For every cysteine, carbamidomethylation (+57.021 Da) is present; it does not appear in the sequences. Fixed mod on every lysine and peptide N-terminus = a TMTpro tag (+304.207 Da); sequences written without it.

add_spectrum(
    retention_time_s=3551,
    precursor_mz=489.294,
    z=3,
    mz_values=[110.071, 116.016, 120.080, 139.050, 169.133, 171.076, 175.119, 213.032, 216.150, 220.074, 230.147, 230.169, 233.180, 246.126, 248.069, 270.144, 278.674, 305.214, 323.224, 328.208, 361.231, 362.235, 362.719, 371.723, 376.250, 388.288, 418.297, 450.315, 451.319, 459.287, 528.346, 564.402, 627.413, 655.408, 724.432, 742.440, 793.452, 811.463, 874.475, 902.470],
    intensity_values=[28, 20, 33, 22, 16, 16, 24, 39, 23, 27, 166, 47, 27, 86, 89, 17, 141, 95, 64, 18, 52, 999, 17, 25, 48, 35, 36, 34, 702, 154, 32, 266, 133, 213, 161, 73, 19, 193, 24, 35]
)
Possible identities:
  GPPVSCIK	99%
PTMs: only the fixed ones | Backbone bonds with an ion: 6 of 7 | Neutral mass: 1464.860 Da
Peak assignments: 220.074 int SC-28, 248.069 int SC, 305.214 whole tag, 362.235 b1, 362.719 y3^2, 451.319 y1, 459.287 b2, 528.346 a3, 564.402 y2, 627.413 a4, 655.408 b4, 724.432 y3, 742.440 b5, 793.452 y4-18, 811.463 y4, 874.475 a6, 902.470 b6

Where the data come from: Sample: Homo sapiens. Enzyme: trypsin. Mass spectrometer: Orbitrap Exploris 480. Fragmentation method: HCD.